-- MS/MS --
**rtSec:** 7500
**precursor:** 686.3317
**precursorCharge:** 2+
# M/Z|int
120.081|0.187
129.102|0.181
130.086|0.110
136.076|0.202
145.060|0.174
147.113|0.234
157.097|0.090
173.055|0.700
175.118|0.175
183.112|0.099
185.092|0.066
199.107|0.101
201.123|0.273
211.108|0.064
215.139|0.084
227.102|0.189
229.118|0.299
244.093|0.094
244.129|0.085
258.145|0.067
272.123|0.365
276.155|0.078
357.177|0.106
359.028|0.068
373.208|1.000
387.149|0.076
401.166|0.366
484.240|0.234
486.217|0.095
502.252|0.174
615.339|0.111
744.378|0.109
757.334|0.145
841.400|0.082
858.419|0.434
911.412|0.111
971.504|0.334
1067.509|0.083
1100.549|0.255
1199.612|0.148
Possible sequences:
1. (+43.01)-EVELNELEPEK | 99%
PTMs: carbamylation on the N-terminus; Formula: C58H94N14O24; Theoretical neutral mass: 1370.6565 Da; Organism: Homo sapiens; Residues whose order the peaks leave open: none
Labelled peaks:
mz,ion
129.102,y1-18
130.086,y1-17
145.060,a1
147.113,y1
173.055,b1
199.107,int(EP-28)
201.123,int(VE-28)
211.108,int(VE-18)
227.102,int(EP)
229.118,int(VE)
244.093,int(NE)
244.129,a2
258.145,y2-18
272.123,b2
276.155,y2
357.177,int(ELN)
373.208,y3
401.166,b3
484.240,y4-18
486.217,int(ELNE)
502.252,y4
615.339,y5
744.378,y6
757.334,b6
841.400,y7-17
858.419,y7
971.504,y8
1100.549,y9
1199.612,y10

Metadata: Sample: Homo sapiens. Sample conditions: run type: fraction series; strain: HEK293; material: cells; dose: 250 µg peptide; fraction: 01. Digestion was done with trypsin. Peptides were fragmented with HCD.